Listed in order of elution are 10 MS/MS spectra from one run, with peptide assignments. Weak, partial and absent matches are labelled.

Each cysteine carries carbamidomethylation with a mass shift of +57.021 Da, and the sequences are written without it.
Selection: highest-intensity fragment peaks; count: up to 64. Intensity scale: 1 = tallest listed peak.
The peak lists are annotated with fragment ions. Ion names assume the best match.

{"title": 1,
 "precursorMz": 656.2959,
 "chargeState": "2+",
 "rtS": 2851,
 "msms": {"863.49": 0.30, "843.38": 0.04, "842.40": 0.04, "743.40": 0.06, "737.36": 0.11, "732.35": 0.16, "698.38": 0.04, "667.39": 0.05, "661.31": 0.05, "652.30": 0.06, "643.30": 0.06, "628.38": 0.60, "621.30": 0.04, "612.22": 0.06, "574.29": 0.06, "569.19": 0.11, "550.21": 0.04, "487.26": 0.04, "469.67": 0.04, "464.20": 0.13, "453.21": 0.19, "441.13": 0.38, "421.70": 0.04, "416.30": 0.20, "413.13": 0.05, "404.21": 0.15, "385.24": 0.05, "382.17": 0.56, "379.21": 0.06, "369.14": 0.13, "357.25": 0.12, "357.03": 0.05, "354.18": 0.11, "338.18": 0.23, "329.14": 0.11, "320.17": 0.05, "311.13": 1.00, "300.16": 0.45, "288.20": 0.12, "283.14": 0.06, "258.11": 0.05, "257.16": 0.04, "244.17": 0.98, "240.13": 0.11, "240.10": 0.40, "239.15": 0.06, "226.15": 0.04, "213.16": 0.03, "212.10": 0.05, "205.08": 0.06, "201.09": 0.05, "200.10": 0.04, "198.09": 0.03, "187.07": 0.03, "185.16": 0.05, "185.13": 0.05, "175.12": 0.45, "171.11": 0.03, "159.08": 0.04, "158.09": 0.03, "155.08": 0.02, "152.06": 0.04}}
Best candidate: unassigned

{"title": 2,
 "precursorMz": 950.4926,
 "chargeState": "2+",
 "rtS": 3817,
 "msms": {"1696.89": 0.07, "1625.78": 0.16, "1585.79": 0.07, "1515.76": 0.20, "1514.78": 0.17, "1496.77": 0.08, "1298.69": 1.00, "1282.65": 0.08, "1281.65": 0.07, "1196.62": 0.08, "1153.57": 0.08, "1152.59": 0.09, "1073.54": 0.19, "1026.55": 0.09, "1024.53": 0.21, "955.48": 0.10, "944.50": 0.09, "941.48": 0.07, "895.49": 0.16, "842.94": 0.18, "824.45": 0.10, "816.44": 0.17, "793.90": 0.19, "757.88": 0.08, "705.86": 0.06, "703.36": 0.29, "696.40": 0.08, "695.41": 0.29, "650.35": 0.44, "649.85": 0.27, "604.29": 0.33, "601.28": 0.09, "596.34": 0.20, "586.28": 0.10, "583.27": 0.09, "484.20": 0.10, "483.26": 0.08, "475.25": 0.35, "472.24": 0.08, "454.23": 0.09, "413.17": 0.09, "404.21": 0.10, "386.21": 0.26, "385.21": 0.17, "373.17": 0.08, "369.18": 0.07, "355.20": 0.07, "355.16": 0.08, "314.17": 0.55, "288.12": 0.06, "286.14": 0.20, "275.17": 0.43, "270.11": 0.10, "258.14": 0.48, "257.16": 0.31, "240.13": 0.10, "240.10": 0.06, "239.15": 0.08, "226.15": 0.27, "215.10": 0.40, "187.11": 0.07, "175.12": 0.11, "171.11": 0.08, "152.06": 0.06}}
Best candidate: not identified

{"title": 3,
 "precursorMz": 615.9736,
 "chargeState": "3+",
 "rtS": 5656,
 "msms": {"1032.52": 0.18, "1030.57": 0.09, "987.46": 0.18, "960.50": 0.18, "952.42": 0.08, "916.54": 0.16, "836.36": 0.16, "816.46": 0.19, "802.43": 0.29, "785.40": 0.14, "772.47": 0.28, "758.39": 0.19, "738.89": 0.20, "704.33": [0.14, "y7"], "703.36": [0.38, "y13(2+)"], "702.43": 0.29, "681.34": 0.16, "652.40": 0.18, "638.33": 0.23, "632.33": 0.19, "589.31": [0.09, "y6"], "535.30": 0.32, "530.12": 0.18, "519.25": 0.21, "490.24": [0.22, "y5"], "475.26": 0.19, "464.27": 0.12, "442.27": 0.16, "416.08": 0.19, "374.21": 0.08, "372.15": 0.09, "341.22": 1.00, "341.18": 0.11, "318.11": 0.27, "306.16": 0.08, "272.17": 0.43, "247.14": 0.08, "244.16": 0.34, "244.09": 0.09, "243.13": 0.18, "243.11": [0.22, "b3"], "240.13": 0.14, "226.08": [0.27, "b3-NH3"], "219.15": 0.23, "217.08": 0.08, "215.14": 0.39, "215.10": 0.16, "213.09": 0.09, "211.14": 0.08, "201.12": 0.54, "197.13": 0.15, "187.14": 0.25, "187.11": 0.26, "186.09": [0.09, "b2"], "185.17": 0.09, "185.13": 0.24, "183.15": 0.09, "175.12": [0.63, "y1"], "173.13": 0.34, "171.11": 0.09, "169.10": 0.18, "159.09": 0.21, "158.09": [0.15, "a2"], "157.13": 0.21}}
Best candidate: GQGTPLFVNDIDVGSGNR (prob. 0.80); alternatively something unlisted (prob. 0.20)

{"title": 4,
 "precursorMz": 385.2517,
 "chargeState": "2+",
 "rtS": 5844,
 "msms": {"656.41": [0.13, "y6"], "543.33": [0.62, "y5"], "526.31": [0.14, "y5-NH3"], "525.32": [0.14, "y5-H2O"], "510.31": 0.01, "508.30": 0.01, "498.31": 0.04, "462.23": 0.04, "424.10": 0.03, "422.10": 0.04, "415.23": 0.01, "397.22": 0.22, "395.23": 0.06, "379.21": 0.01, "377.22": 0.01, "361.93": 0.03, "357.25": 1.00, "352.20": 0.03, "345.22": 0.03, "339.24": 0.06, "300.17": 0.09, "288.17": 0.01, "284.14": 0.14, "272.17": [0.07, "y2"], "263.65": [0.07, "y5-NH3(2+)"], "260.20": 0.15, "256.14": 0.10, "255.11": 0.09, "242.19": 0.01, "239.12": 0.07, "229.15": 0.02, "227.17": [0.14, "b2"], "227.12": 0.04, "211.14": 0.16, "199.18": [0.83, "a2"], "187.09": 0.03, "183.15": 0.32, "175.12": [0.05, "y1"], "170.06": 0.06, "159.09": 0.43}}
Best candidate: LLTGLPR (prob. 0.25); alternatively ILTGLPR (prob. 0.25); alternatively something unlisted (prob. 0.50)
These differ only by I and L, which have the same mass.

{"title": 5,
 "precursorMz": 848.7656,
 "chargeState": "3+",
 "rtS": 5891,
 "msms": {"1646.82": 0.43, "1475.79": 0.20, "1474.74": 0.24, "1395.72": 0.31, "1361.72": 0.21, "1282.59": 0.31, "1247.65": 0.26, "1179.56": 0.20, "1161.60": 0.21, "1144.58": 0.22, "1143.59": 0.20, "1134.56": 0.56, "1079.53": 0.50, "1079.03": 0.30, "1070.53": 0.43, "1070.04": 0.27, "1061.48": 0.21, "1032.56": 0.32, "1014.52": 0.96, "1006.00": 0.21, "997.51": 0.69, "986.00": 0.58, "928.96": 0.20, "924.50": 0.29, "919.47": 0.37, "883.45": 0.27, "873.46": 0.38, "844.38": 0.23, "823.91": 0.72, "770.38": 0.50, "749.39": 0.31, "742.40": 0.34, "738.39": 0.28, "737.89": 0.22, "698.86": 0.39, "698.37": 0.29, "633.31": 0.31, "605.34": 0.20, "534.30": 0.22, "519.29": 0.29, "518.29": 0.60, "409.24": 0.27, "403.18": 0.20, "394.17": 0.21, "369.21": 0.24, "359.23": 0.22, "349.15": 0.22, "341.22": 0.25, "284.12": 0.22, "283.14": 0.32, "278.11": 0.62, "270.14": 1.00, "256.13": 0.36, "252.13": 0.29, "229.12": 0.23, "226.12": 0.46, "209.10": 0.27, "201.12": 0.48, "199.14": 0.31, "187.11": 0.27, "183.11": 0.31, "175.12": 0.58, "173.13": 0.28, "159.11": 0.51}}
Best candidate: unknown
Seems to contain ions of: ISSVEGPQVGDLNLHNLHDLTER (3+), giving 175.12 is y1, 201.12 is b2, 518.29 is y4, 770.38 is y6, 997.51 is y8, 1134.56 is y9, 1247.65 is y10, 1646.82 is y14

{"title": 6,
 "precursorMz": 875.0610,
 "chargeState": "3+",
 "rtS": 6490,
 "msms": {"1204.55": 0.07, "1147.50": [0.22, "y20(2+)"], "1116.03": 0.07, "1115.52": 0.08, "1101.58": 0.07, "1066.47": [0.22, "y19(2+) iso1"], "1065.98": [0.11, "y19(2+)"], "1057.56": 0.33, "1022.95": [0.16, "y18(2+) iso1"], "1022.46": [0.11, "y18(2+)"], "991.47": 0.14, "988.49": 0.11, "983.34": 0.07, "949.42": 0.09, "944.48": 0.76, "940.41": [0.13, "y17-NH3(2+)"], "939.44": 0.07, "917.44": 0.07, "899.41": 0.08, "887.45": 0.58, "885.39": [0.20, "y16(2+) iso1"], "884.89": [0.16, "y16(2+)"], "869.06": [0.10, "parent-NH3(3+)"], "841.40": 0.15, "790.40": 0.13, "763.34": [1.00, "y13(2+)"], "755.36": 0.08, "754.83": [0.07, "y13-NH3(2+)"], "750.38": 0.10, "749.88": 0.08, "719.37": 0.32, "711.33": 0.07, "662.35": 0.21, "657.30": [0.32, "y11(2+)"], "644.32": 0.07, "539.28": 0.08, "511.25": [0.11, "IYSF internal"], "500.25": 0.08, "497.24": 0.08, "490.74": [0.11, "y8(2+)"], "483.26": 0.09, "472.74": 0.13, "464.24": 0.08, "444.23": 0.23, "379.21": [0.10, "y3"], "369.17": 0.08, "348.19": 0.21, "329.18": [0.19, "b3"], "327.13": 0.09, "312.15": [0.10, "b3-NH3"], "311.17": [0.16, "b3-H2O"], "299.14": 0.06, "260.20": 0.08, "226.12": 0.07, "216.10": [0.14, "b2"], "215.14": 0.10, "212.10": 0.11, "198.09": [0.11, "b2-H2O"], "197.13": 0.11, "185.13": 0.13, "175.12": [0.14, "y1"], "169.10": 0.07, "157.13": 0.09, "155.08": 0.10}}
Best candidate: QSIYSFQGADPDAFDRMQGEFGR isolated at M+1 (prob. 0.90)
Mods: none
Chemical formula: C114H164N32O38S
Calculated monoisotopic mass: 2621.1605 Da
Bonds covered: 10 of 22

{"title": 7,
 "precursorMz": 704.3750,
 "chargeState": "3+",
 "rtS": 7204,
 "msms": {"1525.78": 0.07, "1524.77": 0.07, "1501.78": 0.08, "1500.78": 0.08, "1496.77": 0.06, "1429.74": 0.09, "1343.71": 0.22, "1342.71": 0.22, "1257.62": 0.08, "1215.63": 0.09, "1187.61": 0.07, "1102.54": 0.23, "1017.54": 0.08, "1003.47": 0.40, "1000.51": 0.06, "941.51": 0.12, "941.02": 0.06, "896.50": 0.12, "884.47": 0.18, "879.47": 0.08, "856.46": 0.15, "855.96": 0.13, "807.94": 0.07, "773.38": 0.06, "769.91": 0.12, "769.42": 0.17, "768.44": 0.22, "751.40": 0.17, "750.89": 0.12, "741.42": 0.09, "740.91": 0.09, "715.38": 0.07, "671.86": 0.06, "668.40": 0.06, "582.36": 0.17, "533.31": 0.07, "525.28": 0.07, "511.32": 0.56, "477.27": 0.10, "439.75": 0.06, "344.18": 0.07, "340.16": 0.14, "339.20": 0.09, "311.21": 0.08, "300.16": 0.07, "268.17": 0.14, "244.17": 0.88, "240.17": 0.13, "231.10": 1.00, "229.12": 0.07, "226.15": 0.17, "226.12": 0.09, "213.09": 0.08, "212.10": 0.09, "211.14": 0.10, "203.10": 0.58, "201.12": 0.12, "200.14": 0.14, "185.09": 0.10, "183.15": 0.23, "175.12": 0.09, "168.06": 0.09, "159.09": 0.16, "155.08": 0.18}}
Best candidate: none found

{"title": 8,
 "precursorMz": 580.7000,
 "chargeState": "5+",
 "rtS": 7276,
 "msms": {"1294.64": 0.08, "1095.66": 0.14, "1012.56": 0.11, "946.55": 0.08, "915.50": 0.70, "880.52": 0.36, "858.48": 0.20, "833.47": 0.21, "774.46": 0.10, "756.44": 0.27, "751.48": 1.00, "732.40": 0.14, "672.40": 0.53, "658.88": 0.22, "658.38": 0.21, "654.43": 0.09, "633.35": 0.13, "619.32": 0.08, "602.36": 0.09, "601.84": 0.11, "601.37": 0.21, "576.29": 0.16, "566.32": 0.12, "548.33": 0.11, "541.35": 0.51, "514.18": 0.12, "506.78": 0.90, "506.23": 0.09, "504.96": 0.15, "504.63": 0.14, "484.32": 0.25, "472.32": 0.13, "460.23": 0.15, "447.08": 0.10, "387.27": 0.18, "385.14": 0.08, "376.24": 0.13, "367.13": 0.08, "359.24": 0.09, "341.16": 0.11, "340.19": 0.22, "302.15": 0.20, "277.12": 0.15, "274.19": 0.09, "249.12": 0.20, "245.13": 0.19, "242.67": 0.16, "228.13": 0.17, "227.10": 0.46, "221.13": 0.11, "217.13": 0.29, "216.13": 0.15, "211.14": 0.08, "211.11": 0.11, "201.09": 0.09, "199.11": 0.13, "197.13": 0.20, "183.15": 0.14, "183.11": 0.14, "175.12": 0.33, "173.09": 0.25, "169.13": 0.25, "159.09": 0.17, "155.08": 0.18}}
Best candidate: none found

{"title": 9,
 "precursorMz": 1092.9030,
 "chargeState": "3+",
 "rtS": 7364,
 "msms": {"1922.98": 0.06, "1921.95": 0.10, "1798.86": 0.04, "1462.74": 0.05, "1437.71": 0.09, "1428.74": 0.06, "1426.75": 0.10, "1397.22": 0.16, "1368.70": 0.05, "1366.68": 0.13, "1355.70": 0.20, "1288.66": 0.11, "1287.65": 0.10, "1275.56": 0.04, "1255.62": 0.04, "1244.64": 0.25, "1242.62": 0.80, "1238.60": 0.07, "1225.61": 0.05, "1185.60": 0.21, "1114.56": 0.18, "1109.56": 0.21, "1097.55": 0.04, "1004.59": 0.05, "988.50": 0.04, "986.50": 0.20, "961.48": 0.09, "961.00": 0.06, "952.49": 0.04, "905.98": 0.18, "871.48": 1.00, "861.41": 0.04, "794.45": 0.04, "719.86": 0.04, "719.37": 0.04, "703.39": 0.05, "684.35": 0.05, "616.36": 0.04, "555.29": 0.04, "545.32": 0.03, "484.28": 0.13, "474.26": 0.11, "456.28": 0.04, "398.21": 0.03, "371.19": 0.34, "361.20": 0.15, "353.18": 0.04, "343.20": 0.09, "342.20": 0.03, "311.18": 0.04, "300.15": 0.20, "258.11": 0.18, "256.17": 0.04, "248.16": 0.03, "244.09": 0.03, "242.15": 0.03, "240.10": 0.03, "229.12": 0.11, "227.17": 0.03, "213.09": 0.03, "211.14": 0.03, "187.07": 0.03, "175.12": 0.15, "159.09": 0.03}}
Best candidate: no reliable match
Seems to contain ions of: LDAALPGRPIQTLMDEQAIGAQDPASAALWR (3+), giving 175.12 is y1, 229.12 is b2, 300.15 is b3, 361.20 is y2, 371.19 is b4, 484.28 is b5, 545.32 is y4, 703.39 is y6, 794.45 is b8, 871.48 is y8, 986.50 is y9, 1004.59 is b10, 1114.56 is y10, 1185.60 is y11, 1242.62 is y12, 1355.70 is y13, 1426.75 is y14

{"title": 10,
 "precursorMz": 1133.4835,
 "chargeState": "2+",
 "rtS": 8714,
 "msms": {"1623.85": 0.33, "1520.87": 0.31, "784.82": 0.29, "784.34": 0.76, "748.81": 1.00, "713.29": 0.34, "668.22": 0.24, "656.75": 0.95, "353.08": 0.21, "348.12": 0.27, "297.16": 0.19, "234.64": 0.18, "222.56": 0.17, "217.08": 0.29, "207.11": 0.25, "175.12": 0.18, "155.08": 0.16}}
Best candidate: none found

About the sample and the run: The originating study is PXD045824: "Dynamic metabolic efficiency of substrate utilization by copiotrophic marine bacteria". The study covers Alteromonas macleodii and Ruegeria pomeroyi DSS-3. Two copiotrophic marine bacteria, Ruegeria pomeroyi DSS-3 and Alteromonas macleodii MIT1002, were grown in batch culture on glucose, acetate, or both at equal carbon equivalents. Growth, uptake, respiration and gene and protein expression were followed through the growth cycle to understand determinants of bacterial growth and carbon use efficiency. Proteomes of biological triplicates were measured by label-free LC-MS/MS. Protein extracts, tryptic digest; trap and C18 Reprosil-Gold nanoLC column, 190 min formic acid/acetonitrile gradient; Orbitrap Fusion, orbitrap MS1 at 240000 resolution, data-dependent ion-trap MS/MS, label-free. Conditions of this sample: strain: DSS-3; material: cells; medium: acetate. Proteins were digested with trypsin. Data were collected on Orbitrap Fusion.